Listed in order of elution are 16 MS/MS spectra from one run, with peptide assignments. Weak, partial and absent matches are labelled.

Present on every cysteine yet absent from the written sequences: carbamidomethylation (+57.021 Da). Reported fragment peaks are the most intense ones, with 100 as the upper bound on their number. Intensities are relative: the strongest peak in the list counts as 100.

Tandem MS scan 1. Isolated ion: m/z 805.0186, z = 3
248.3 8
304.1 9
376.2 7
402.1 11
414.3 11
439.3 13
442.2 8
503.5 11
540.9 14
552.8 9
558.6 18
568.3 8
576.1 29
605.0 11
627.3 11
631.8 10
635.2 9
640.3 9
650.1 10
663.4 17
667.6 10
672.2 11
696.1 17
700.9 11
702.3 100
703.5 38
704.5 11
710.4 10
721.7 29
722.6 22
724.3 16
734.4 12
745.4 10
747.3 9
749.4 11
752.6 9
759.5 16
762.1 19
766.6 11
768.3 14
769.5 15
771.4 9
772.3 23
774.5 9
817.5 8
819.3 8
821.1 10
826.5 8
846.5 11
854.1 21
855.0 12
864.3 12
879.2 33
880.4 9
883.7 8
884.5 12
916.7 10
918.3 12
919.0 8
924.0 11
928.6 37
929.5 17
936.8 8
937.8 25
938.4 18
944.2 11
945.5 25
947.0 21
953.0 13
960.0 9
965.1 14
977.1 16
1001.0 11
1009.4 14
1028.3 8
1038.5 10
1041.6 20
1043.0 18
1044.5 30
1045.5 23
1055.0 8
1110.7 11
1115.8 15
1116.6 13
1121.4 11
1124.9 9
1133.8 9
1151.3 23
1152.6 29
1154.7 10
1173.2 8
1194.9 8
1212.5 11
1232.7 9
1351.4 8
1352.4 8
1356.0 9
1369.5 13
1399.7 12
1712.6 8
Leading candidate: (+27.99)-GMDSCKGDSGGAFAVQDPNDKTK [85%]
Share of listed intensity explained: 34% | Taxon: Homo sapiens
Annotation: 376.2: y3, 702.3: y6, 817.5: y7, 945.5: y8, 1044.5: y9, 631.8: y11^2, 667.6: y12^2, 696.1: y13^2, 724.3: y14^2, 768.3: y15^2, 854.1: y17^2, 1041.6: y20^2, 879.2: b8, 540.9: b11^2, 1151.3: b12, 576.1: b12^2, 650.1: b13^2, 1369.5: b14, 1351.4: b14-H2O, 1124.9: b22-H2O^2, 304.1: a3, 703.5: y6 isotope, 1045.5: y9 isotope

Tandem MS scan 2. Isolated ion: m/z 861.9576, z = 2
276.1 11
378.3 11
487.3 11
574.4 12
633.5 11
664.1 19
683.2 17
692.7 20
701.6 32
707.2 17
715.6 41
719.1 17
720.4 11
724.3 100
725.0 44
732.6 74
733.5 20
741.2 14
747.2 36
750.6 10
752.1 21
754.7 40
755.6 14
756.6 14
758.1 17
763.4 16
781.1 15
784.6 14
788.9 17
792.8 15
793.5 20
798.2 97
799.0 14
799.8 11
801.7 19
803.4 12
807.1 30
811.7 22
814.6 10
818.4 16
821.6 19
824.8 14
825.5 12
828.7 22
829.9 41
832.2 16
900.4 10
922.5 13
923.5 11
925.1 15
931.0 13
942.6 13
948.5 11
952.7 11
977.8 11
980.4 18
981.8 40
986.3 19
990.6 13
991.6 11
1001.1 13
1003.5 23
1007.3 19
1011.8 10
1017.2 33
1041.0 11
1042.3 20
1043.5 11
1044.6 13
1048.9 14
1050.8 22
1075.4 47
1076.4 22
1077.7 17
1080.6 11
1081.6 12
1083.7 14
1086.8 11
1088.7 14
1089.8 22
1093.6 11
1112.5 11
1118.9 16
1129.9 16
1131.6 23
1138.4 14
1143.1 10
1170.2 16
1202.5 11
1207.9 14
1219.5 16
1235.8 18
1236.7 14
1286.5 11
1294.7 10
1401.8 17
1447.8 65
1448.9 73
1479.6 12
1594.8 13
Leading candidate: KFPS(+27.99)GTFEQVSQLVK [85%]
Share of listed intensity explained: 24% | Taxon: Homo sapiens
Annotation: 487.3: y4, 574.4: y5, 1077.7: y9, 1235.8: y11, 1447.8: y13, 724.3: y13^2, 1594.8: y14, 798.2: y14^2, 276.1: b2, 793.5: b7, 922.5: b8, 1131.6: b10-H2O, 1219.5: b11-NH3, 1448.9: y13 isotope

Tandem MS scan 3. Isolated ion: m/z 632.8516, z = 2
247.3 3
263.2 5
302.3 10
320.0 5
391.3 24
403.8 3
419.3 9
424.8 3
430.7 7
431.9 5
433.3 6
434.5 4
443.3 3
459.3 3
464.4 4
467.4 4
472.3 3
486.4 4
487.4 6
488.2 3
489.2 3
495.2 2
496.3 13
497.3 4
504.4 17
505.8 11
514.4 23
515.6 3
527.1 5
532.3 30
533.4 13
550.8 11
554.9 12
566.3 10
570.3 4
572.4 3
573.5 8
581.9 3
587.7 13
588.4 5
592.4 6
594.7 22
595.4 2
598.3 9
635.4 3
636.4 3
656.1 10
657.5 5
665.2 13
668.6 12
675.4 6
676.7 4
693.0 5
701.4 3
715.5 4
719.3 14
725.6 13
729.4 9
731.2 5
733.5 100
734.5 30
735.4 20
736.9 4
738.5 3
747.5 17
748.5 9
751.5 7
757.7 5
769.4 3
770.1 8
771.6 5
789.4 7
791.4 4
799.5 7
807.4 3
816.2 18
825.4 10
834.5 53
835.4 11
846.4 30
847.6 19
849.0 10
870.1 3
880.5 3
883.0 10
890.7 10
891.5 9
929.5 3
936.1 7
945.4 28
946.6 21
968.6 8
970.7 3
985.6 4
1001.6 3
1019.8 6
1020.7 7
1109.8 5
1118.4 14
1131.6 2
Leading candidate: K(+27.99)YVLPNFEVK [45%]; (+27.99)-KYVLPNFEVK [40%]
Annotation (best match): 636.4: y5, 733.5: y6, 846.4: y7, 945.4: y8, 554.9: y9^2, 320.0: b2, 419.3: b3, 532.3: b4, 1118.4: b9, 302.3: b2-H2O, 514.4: b4-H2O, 1001.6: b8-H2O, 391.3: a3, 504.4: a4 or y4-H2O, 533.4: b4 isotope, 734.5: y6 isotope, 847.6: y7 isotope, 946.6: y8 isotope

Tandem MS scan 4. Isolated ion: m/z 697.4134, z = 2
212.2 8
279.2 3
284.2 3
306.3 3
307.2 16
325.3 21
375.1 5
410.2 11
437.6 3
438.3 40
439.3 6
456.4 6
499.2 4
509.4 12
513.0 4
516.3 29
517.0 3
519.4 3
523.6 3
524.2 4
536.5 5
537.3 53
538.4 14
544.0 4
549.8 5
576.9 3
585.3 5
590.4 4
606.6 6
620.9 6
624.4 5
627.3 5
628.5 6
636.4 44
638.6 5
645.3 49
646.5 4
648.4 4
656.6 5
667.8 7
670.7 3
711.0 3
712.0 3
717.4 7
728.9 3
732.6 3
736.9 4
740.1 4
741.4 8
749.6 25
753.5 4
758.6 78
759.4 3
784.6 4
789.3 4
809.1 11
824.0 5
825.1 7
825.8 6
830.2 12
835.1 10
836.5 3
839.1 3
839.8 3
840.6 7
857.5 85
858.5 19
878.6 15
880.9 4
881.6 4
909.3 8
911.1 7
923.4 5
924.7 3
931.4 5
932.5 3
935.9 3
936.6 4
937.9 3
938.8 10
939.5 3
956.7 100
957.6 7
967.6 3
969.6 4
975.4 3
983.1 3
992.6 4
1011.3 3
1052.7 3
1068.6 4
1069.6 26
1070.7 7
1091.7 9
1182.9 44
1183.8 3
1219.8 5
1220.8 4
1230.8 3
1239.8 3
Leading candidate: QT(-18.01)IIVVLENVQR [85%]
Share of listed intensity explained: 71% | Taxon: Homo sapiens
Annotation: 516.3: y4, 645.3: y5, 758.6: y6, 857.5: y7, 956.7: y8, 1069.6: y9, 1182.9: y10, 212.2: b2, 325.3: b3, 438.3: b4, 537.3: b5, 636.4: b6, 749.6: b7, 878.6: b8, 992.6: b9, 1091.7: b10, 1219.8: b11, 627.3: y5-H2O, 741.4: y6-NH3, 1052.7: y9-NH3, 307.2: b3-H2O, 519.4: b5-H2O, 732.6: b7-NH3, 410.2: a4, 509.4: a5, 439.3: b4 isotope, 538.4: b5 isotope, 646.5: y5 isotope, 759.4: y6 isotope, 858.5: y7 isotope, 957.6: y8 isotope, 1070.7: y9 isotope, 1183.8: y10 isotope, 1220.8: b11 isotope

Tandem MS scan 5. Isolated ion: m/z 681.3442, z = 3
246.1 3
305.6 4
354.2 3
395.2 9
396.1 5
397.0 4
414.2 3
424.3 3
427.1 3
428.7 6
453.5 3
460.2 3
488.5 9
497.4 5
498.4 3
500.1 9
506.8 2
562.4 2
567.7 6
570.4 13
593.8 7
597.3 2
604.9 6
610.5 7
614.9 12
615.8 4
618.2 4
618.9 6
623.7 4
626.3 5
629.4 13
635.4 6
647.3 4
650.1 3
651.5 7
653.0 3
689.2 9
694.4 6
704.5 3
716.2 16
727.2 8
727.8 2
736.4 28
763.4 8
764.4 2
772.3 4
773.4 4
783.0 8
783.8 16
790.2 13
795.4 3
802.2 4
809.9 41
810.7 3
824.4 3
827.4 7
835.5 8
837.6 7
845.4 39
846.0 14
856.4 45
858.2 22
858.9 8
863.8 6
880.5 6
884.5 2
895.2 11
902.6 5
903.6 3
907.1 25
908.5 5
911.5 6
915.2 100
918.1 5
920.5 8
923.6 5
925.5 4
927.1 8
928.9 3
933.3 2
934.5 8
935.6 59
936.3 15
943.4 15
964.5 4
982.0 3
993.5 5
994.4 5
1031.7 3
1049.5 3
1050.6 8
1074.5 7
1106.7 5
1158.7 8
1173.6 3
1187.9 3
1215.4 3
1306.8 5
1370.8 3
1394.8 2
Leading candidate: (+27.99)-KPVAFSDYIHPVCLPDR [65%]; K(+27.99)PVAFSDYIHPVCLPDR [20%]
Taxon: Homo sapiens
Annotation (best match): 500.1: y4, 856.4: y7, 993.5: y8, 497.4: y8^2, 635.4: y10^2, 736.4: y12^2, 809.9: y13^2, 845.4: y14^2, 895.2: y15^2, 943.4: y16^2, 629.4: y16^3, 424.3: b4, 936.3: b8, 1049.5: b9, 593.8: b10^2, 727.2: y12-H2O^2, 488.5: y8-H2O^2 or y8-NH3^2

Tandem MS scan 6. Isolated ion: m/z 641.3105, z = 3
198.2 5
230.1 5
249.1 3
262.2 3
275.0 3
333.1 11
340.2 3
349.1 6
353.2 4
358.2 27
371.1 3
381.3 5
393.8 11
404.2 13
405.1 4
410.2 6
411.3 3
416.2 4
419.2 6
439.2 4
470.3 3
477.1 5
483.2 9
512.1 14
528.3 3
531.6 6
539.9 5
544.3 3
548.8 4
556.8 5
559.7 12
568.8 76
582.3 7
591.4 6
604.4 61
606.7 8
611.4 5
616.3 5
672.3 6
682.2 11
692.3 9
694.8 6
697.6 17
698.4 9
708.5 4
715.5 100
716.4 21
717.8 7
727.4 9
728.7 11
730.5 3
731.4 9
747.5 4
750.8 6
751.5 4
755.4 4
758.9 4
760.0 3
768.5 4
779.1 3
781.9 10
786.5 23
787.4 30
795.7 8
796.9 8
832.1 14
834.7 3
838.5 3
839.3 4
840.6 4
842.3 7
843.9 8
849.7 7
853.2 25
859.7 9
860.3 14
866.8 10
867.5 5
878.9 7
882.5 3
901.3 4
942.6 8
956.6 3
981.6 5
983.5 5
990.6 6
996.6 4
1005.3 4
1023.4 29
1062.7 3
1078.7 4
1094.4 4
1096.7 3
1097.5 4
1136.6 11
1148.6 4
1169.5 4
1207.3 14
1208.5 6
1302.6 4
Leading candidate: GCGEQ(-17.03)TMIYLAPTLAASR [70%]
Annotation: 262.2: y2, 333.1: y3, 715.5: y7, 358.2: y7^2, 393.8: y8^2, 1062.7: y10, 853.2: y16^2, 275.0: b3, 616.3: b6, 860.3: b8, 1023.4: b9, 512.1: b9^2, 1136.6: b10, 568.8: b10^2, 1207.3: b11, 604.4: b11^2, 795.7: b15^2, 768.5: y8-H2O, 842.3: b8-H2O, 559.7: b10-H2O^2, 404.2: y4 or b4, 786.5: y8 or b15-H2O^2, 716.4: y7 isotope, 1208.5: b11 isotope

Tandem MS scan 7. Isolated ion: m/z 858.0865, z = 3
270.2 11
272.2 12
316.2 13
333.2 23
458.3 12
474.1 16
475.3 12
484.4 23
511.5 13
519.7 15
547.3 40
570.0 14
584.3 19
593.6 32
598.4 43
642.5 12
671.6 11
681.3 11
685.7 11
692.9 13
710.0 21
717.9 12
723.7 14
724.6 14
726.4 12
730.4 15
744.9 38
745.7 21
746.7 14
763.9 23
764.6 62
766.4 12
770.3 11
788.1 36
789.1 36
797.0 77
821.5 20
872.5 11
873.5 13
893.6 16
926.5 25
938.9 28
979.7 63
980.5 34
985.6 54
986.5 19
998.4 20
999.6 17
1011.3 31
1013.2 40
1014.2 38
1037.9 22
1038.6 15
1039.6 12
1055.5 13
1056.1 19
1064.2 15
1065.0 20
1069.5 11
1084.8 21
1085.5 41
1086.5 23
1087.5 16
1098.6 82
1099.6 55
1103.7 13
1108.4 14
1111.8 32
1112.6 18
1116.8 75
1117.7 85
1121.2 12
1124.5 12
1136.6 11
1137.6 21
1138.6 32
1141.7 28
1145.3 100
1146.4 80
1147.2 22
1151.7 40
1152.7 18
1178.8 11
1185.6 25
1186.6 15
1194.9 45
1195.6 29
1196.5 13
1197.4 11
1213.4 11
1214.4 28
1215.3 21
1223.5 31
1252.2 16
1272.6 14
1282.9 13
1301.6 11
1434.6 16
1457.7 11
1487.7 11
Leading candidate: (+27.99)-GMTRPLSTLISSSQSCQYTLDAK [75%]; GMTRPLS(+27.99)TLISSSQSCQYTLDAK [5%]
Annotation (best match): 333.2: y3, 547.3: y5, 998.4: y8, 1085.5: y9, 1178.8: y21^2, 474.1: b4, 872.5: b8, 985.6: b9, 1098.6: b10, 1185.6: b11, 593.6: b11^2, 1272.6: b12, 1487.7: b14, 788.1: b15^2, 1013.2: b18^2, 1064.2: b19^2, 316.2: y3-NH3, 1195.6: y10-H2O, 1213.4: y10 or b22^2, 986.5: b9 isotope, 1086.5: y9 isotope, 1099.6: b10 isotope, 1186.6: b11 isotope, 1196.5: y10-H2O isotope

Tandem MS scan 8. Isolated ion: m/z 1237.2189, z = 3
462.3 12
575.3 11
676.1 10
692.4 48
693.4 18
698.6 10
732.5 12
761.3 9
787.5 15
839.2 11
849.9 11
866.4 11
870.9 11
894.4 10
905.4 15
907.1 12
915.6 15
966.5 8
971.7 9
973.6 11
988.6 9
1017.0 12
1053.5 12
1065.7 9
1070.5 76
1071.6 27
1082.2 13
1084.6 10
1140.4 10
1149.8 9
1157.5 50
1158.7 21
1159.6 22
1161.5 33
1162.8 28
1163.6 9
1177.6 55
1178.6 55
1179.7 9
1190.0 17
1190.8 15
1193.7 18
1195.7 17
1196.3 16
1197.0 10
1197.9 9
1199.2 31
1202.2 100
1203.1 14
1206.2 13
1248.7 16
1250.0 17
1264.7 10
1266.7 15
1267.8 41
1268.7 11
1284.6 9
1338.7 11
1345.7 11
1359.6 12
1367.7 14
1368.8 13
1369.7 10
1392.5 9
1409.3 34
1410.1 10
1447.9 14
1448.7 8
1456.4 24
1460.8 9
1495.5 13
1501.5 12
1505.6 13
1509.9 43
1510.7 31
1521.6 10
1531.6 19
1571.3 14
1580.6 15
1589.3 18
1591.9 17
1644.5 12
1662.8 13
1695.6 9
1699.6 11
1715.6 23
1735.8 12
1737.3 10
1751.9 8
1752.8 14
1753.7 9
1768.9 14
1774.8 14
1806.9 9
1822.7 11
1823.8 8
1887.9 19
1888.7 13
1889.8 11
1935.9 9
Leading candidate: none found

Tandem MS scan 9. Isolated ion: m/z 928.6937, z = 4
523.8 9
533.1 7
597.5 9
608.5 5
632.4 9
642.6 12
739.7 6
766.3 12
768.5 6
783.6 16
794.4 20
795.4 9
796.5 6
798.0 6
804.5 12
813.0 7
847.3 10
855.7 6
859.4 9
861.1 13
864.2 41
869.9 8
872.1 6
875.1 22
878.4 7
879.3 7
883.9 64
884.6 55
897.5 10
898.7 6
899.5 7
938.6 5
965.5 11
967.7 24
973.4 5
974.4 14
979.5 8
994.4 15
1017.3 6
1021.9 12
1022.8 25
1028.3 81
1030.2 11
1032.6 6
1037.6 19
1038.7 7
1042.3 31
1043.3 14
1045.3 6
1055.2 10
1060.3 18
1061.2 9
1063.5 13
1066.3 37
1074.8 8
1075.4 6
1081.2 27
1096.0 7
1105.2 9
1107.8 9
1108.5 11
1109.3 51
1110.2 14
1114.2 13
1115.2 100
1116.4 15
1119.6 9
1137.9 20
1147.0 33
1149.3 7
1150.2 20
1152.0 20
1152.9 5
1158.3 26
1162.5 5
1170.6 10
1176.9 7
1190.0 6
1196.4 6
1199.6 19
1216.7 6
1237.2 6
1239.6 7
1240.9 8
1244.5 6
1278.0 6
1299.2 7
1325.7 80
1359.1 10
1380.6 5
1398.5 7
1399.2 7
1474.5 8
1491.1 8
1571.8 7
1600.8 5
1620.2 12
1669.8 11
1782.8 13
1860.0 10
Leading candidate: (+27.99)-NVQFNYPHTSVTDVTQNNFHNYFGGSEIVVAGK [45%]
Annotation: 859.4: y9, 1063.5: y11, 813.0: y15^2, 869.9: y16^2, 1066.3: y29^3, 1115.2: y30^3, 794.4: b6, 1860.0: b16, 883.9: b22^3, 1620.2: b28^2, 1669.8: b29^2, 1147.0: b30^3, 899.5: y10-NH3, 861.1: y16-H2O^2, 1032.6: y19-H2O^2, 1028.3: b8 or y28^3, 795.4: b6 isotope

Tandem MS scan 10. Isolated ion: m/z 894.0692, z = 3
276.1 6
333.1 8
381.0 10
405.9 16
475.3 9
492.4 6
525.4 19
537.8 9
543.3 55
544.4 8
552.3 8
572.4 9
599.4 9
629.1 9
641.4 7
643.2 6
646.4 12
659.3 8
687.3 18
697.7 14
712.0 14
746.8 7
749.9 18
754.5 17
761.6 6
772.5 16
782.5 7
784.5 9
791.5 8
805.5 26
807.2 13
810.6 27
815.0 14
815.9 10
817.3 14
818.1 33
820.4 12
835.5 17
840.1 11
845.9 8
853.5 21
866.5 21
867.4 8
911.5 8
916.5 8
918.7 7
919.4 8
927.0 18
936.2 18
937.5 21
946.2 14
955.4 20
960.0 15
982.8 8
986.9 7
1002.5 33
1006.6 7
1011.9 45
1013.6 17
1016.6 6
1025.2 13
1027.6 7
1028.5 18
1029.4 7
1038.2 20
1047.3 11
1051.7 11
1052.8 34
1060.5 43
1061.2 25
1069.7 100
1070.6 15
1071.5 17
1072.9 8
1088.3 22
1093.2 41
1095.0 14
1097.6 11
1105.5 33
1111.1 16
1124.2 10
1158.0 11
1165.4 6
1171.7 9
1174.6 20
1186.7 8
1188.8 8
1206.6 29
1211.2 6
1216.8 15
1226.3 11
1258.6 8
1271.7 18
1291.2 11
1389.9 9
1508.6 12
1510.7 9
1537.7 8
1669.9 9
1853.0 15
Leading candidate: no peptide assigned

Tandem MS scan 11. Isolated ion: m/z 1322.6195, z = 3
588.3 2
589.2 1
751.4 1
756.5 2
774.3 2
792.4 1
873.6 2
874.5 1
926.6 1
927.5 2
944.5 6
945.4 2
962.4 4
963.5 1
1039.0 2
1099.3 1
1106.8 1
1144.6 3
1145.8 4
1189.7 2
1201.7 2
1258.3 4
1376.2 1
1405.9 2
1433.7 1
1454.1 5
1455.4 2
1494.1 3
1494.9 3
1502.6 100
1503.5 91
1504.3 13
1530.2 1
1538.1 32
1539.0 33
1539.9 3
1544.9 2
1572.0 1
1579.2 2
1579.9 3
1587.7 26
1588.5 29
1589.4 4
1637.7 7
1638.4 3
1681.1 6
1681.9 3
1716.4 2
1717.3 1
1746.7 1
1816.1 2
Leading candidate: unassigned

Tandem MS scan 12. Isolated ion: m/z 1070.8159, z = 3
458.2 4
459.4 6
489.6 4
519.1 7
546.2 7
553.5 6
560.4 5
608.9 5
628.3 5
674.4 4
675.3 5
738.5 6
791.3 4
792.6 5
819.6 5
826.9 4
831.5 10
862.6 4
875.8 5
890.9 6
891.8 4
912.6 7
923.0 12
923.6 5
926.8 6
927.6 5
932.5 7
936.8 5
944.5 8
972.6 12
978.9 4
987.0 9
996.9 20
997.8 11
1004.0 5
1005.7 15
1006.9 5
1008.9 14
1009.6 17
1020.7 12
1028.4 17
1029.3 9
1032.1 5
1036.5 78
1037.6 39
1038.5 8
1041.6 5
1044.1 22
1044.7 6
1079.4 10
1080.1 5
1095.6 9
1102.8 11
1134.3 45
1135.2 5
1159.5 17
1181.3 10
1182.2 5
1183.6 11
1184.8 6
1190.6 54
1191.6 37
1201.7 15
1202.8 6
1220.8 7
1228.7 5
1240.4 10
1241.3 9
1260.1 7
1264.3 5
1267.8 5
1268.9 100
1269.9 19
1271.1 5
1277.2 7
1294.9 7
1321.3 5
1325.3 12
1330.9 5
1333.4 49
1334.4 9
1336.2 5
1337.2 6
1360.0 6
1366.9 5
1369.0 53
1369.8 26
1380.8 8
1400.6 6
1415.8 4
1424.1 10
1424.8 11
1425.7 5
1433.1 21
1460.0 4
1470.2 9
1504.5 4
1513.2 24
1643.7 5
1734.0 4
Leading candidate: GECQAEGVLFFQGDREWFW(+31.99)DLATGTMK [60%]; GECQAEGVLFFQGDREWFWDLATGTM(+31.99)K [25%]
Taxon: Homo sapiens
Annotation (best match): 1201.7: y10, 923.0: y15^2, 987.0: y16^2, 1134.3: y18^2, 1190.6: y19^2, 1240.4: y20^2, 1268.9: y21^2, 1333.4: y22^2, 1369.0: y23^2, 1433.1: y24^2, 1008.9: y25^3, 546.2: b5, 675.3: b6, 831.5: b8, 944.5: b9, 912.6: b16^2, 1005.7: b17^2, 1079.4: b18^2, 1036.5: y9-H2O, 1183.6: y10-H2O, 458.2: b4-NH3, 996.9: b17-NH3^2 or b17-H2O^2, 1037.6: y9-H2O isotope, 1184.8: y10-H2O isotope, 1202.8: y10 isotope

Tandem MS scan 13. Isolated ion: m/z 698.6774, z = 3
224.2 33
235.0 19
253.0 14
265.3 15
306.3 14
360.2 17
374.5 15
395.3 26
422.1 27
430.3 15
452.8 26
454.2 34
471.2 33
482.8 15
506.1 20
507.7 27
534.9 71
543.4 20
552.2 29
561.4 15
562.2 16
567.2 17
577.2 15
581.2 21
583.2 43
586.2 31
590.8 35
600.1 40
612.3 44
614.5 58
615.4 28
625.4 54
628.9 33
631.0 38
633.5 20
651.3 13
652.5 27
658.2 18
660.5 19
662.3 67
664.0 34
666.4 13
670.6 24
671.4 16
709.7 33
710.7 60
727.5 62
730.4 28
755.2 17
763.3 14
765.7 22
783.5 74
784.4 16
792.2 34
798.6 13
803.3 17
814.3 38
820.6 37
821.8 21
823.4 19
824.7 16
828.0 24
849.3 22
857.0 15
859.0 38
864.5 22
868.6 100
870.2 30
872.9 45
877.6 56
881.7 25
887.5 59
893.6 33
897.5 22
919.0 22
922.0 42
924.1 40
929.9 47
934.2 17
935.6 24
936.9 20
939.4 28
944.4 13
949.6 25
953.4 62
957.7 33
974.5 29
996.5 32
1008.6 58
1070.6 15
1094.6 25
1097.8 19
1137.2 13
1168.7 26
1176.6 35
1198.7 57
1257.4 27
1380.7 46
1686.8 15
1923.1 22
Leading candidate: (+27.99)-FDHTNSLNIAGLSLDFSSK [85%]
Share of listed intensity explained: 18% | Taxon: Homo sapiens
Annotation: 583.2: y5, 953.4: y9, 265.3: b4^2, 730.4: b6, 422.1: b7^2, 1070.6: b9, 1198.7: b11, 600.1: b11^2, 814.3: b15^2, 887.5: b16^2, 974.5: b18^2, 939.4: b8-H2O, 562.2: b10-H2O^2, 783.5: y7 or y15^2

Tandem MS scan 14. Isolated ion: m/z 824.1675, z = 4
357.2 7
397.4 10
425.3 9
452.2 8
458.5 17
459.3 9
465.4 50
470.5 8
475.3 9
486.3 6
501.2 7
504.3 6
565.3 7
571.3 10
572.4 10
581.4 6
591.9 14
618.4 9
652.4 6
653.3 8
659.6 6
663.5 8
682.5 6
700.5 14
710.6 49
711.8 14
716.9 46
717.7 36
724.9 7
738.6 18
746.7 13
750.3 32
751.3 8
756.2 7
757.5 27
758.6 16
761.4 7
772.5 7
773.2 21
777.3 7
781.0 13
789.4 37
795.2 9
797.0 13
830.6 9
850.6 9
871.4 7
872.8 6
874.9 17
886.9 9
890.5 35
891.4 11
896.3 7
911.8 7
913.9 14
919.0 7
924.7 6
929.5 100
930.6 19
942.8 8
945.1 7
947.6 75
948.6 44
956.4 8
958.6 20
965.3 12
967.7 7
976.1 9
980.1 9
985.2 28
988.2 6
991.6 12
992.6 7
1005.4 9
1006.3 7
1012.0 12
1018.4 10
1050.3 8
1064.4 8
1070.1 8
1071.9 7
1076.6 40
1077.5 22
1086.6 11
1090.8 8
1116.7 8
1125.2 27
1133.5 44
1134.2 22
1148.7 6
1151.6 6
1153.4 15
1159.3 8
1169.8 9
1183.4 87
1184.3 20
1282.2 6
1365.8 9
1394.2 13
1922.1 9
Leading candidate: DQFNLIVFSTEATQW(+31.99)RPSLVPASAENVNK [70%]
Annotation: 761.4: y7, 929.5: y9, 465.4: y9^2, 571.3: y11^2, 663.5: y13^2, 850.6: y15^2, 965.3: y17^2, 710.6: y19^3, 1159.3: y21^2, 773.2: y21^3, 1282.2: y23^2, 618.4: b5, 830.6: b7, 1064.4: b9, 1365.8: b12, 985.2: b16^2, 1133.5: b19^2, 1183.4: b20^2, 991.6: y18-H2O^2, 1148.7: b10-NH3, 976.1: b16-H2O^2, 930.6: y9 isotope

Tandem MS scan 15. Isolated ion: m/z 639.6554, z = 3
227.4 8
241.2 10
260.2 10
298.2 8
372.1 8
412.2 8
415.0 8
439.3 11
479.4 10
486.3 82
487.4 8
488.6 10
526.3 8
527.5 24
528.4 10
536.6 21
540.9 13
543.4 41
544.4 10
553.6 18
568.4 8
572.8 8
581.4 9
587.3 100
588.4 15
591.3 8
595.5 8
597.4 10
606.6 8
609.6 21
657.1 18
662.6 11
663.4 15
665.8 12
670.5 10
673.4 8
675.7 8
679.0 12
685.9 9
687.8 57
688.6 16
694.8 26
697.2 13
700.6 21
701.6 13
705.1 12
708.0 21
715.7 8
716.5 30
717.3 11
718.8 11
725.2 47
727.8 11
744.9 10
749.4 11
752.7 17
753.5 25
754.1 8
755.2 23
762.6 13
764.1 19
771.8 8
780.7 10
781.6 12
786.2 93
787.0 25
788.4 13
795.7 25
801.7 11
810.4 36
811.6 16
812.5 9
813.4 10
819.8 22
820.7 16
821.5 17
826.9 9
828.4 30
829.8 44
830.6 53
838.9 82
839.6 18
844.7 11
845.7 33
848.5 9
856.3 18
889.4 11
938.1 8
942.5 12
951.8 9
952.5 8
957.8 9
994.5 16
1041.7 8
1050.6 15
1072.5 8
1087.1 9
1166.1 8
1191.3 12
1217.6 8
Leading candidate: (+27.99)-VIGNMGQTMEQLTPELK [80%]
Annotation: 260.2: y2, 486.3: y4, 587.3: y5, 700.6: y6, 828.4: y7, 415.0: y7^2, 479.4: y8^2, 595.5: y10^2, 687.8: y12^2, 753.5: y13^2, 810.4: y14^2, 838.9: y15^2, 241.2: b2, 298.2: b3, 412.2: b4, 543.4: b5, 1217.6: b11, 609.6: b11^2, 665.8: b12^2, 716.5: b13^2, 829.8: b15^2, 526.3: b5-NH3, 487.4: y4 isotope, 544.4: b5 isotope, 588.4: y5 isotope

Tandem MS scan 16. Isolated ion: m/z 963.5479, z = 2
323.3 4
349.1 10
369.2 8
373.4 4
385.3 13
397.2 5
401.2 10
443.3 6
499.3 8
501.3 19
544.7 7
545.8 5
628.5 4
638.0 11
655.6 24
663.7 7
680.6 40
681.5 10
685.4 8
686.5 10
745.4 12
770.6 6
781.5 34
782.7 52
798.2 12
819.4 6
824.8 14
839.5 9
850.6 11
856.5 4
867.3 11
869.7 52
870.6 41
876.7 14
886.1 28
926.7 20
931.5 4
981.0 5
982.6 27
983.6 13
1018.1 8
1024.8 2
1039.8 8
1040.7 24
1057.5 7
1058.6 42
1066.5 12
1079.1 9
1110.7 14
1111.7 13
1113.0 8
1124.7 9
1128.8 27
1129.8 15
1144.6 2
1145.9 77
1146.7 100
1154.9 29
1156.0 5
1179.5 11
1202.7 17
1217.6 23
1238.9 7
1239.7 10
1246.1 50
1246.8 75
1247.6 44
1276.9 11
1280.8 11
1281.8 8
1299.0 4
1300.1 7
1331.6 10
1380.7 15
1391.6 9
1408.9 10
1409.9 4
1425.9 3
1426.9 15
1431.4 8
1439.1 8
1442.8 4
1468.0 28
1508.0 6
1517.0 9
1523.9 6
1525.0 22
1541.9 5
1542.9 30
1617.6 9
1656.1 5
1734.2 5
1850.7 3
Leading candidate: (+27.99)-QPFVQGLALYTPVVLPR [90%]
Share of listed intensity explained: 42% | Taxon: Homo sapiens
Annotation: 385.3: y3, 680.6: y6, 1128.8: y10, 1299.0: y12, 1426.9: y13, 401.2: b3, 628.5: b5, 685.4: b6, 869.7: b8, 982.6: b9, 1145.9: b10, 1246.8: b11, 1442.8: b13, 1541.9: b14, 663.7: y6-NH3, 926.7: y8-H2O, 1039.8: y9-H2O, 1040.7: y9-NH3, 1110.7: y10-H2O, 1280.8: y12-H2O, 1408.9: y13-H2O, 1508.0: y14-H2O, 1656.1: y15-NH3, 1425.9: b13-NH3, 1523.9: b14-H2O, 1525.0: b14-NH3, 1734.2: b16-H2O, 373.4: a3, 770.6: a7, 781.5: y7 or b7-NH3, 681.5: y6 isotope, 983.6: b9 isotope, 1129.8: y10 isotope, 1247.6: b11 isotope

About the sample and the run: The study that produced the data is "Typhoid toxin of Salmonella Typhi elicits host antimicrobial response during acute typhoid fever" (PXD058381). Derived from Homo sapiens. Recorded for this sample: material: blood plasma, immunodepleted of 14 abundant proteins. Enzymatic digestion was performed using trypsin. The peptide ions were fragmented by CID; the mass spectrometer was LTQ Orbitrap Elite. Fragments were measured at unit resolution, so match them within 0.5 m/z.